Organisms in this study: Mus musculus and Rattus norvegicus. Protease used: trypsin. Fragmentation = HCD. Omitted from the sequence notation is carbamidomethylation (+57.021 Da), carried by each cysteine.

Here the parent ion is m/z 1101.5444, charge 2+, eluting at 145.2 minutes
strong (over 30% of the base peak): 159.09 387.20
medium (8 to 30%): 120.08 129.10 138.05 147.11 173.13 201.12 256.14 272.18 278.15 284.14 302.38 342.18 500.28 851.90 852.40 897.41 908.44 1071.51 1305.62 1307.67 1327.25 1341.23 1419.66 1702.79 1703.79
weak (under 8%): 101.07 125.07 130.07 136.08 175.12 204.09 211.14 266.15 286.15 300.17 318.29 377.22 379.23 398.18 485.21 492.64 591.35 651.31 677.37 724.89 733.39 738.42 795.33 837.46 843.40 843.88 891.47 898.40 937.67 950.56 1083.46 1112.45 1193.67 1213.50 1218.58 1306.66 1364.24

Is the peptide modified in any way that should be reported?
Nope.

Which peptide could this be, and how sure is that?
TVWLPWNSFYAMDTLVMK (0.99)

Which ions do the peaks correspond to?
159.09 imm(W); 387.20 b3; 1703.79 y14 isotope; 201.12 b2; 1702.79 y14; 284.14 PW internal; 272.18 WL-CO internal; 500.28 b4; 908.44 y8; 852.40 y14++ isotope; 173.13 a2; 129.10 y1-H2O; 1419.66 y12; 1071.51 y9; 120.08 imm(F); 1305.62 y11; 851.90 y14++; 278.15 y2; 147.11 y1; 256.14 PW-CO internal; 398.18 PWN internal; 300.17 WL internal; 377.22 y3; 485.21 PWNS internal; 591.35 y5; 136.08 imm(Y); 795.33 PWNSFY internal; 1218.58 y10; 211.14 LP internal
Looks chimeric with: ERLEPIVLQNGQSLVLPCRPPIGLPPAIIFWMDNSFQR (4+), giving 175.12 y1; 286.15 b2; 651.31 y5; 738.42 b6; 950.56 b8; 1083.46 y8